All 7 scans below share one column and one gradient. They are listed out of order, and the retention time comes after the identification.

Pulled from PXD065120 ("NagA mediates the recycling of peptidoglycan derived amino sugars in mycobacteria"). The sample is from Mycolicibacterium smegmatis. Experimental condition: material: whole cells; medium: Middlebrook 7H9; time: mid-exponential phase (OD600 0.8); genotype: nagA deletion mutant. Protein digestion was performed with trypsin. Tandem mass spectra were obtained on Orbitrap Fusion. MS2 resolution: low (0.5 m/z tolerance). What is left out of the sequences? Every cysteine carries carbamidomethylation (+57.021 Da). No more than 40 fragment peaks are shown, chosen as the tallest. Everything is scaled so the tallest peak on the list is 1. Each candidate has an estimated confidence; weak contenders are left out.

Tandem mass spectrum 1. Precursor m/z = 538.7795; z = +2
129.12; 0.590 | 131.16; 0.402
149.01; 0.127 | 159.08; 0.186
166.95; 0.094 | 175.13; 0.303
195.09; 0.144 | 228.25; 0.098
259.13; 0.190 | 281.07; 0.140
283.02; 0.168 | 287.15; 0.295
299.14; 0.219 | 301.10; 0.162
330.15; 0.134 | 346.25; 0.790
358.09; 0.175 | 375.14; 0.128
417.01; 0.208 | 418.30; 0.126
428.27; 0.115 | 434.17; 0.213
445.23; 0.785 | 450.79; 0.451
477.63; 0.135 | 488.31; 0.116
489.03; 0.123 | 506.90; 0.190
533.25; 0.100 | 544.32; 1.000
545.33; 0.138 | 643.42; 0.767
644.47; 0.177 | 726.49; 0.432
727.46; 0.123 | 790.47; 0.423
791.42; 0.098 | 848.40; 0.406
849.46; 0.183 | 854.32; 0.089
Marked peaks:
131.16,a2
159.08,b2
175.13,y1
259.13,a3
287.15,b3
346.25,y3
428.27,y4-NH3
434.17,b4
445.23,y4
533.25,b5
544.32,y5
545.33,y5+i
643.42,y6
644.47,y6+i
790.47,y7
791.42,y7+i
Peptide call: SAQM[Oxidation]VVVGNR [very high, 99%]
RT: 23.2 min

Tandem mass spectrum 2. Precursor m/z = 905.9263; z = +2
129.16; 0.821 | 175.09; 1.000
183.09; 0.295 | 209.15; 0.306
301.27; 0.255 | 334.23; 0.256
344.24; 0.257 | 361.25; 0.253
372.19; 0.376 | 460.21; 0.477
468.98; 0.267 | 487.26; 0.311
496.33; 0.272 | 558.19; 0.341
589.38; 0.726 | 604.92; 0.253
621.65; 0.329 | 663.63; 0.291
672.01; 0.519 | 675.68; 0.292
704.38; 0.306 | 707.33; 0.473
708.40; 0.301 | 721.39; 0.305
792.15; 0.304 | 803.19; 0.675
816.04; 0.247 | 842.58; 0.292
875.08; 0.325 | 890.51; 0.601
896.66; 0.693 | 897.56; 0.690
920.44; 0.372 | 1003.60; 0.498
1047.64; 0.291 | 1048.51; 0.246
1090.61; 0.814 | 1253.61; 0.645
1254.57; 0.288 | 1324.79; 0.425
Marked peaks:
175.09,y1
301.27,b3
344.24,a4 or y3-NH3
361.25,y3
372.19,b4
460.21,y4
487.26,b5
558.19,b6
589.38,y5
704.38,y6
721.39,b7
890.51,y8
896.66,precursor-H2O²⁺
1003.60,y9
1090.61,y10
1253.61,y11
1254.57,y11+i
1324.79,y12
Peptide call: KGDADAYSLSVDEVADR [very high, 99%]
RT: 48.8 min

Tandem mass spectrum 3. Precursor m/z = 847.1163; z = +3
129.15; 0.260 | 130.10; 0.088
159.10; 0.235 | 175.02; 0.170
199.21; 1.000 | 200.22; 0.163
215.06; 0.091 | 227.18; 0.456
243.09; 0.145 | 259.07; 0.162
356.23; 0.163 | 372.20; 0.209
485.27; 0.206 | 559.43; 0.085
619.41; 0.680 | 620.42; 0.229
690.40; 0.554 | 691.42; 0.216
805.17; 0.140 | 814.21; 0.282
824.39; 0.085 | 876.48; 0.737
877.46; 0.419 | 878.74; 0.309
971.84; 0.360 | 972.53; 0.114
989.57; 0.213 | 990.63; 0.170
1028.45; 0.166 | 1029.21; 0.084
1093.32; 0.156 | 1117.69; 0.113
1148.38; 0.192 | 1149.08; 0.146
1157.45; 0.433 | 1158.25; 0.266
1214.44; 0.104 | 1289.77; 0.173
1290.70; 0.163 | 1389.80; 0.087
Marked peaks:
159.10,W immonium
175.02,y1
199.21,a2
227.18,b2
356.23,b3
485.27,b4
559.43,y9²⁺
619.41,y5
620.42,y5+i
690.40,y6
691.42,y6+i
805.17,y14-H2O²⁺
814.21,y14²⁺
876.48,y7
877.46,y7+i
878.74,y15²⁺
971.84,y16²⁺
972.53,y8-NH3
989.57,y8
990.63,y8+i
1028.45,y17²⁺
1117.69,y9
1157.45,y19²⁺
1289.77,y11
1290.70,y11+i
Peptide call: LIEELWEHTVGDKLWAPTFVR [very high, 99%]
RT: 102.7 min

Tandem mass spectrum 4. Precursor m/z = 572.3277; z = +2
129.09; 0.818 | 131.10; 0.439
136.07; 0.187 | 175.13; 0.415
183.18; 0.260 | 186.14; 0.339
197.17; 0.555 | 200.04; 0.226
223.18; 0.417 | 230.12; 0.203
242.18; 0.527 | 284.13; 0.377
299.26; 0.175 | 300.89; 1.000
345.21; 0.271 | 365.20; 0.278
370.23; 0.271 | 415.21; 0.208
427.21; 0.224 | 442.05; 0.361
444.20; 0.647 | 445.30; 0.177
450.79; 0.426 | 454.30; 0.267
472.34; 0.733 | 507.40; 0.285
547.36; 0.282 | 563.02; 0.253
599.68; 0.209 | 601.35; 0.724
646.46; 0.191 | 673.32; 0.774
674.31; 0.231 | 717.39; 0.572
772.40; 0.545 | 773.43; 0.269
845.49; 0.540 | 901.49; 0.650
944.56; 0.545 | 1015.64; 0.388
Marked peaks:
175.13,y1
183.18,b2-NH3
200.04,b2
299.26,b3
345.21,y3
427.21,b4
547.36,y5
646.46,y6
717.39,y7
845.49,y8
944.56,y9
1015.64,y10
Peptide call: KAVQAVSDAVR [very high, 99%]
RT: 22.5 min

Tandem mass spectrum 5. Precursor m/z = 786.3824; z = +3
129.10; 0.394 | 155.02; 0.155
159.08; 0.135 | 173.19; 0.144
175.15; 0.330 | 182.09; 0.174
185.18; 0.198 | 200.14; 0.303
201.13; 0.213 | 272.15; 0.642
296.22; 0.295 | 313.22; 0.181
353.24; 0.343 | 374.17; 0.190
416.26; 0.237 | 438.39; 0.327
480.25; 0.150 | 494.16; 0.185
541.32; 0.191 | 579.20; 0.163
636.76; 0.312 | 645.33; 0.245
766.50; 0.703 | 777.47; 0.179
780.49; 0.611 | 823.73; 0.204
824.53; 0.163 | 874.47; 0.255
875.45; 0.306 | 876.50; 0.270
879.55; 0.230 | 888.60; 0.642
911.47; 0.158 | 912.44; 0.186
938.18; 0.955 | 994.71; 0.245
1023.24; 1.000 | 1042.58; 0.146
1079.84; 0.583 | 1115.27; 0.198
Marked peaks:
175.15,y1
182.09,b2-H2O
200.14,b2
296.22,b3-NH3
313.22,b3
353.24,b4-NH3
374.17,y4
579.20,y12²⁺
636.76,y13²⁺
645.33,y7
766.50,y16²⁺
780.49,precursor-H2O³⁺
823.73,y17²⁺
879.55,y18-H2O²⁺
888.60,y18²⁺
912.44,y10-H2O
938.18,y19²⁺
994.71,y20²⁺
1023.24,y21²⁺
1079.84,y22²⁺
1115.27,y23²⁺
Peptide call: QALGLVEDGSDDRAAVDAAEAGAR [very high, 99%]
RT: 58.6 min

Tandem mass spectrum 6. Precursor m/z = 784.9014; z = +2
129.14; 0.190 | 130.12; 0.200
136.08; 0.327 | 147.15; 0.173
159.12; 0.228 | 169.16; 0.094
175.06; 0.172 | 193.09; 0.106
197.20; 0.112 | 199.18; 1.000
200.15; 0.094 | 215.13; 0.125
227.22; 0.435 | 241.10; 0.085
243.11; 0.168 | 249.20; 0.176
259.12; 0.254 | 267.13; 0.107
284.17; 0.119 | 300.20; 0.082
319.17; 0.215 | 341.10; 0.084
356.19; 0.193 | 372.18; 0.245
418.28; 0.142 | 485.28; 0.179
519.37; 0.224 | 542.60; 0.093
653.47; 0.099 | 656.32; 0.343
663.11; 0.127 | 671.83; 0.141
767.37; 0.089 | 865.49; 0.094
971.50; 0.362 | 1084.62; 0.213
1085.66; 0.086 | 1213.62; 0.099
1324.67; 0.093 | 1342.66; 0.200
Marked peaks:
129.14,y1-H2O
130.12,y1-NH3
147.15,y1
159.12,W immonium
199.18,a2
227.22,b2
319.17,y3
356.19,b3
418.28,y4
485.28,b4
519.37,y5
656.32,y6
671.83,y11²⁺
767.37,y7-H2O
971.50,y8
1084.62,y9
1085.66,y9+i
1213.62,y10
1324.67,y11-H2O
1342.66,y11
Peptide call: LIEELWEHTVGDK [very high, 99%]
RT: 74.3 min

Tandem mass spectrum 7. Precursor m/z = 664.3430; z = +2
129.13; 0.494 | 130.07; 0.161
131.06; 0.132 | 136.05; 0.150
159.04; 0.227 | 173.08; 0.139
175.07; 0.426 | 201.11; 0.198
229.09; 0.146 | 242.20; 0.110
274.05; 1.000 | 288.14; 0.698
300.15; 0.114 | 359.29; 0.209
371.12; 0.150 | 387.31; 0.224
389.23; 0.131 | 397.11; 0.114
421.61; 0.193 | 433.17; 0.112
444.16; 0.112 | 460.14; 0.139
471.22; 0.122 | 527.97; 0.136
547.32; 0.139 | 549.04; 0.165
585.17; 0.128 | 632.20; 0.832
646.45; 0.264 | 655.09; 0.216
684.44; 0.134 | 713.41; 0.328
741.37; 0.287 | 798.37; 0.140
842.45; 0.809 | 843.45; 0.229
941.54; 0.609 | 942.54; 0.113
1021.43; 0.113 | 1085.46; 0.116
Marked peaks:
159.04,b2
175.07,y1
274.05,b3
288.14,y2
359.29,a4
371.12,y6²⁺
387.31,y3 or b4
471.22,y8²⁺ or b9²⁺
527.97,y9²⁺
547.32,y4
684.44,y5
741.37,y6
842.45,y7
843.45,y7+i
941.54,y8
942.54,y8+i
Peptide call: SADLVTGHCVIR [very high, 99%]
RT: 32.6 min